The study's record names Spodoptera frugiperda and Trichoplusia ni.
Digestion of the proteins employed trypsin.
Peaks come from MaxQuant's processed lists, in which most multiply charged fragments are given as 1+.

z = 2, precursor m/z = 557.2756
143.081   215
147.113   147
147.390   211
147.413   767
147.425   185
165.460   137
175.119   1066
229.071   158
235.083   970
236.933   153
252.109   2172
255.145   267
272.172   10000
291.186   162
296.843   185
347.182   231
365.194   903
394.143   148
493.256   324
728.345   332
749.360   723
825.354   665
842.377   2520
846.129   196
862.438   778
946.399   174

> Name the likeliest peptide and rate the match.
NHLQSFDPR (near certain)

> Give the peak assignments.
{"272.17": "y2+", "842.38": "b7+", "252.11": "b2+", "175.12": "y1+", "235.08": "b2-NH3+", "365.19": "b3+", "862.44": "y7+", "749.36": "y6+", "825.35": "b7-NH3+", "493.26": "b4+", "255.15": "y2-NH3+", "347.18": "b3-H2O+"}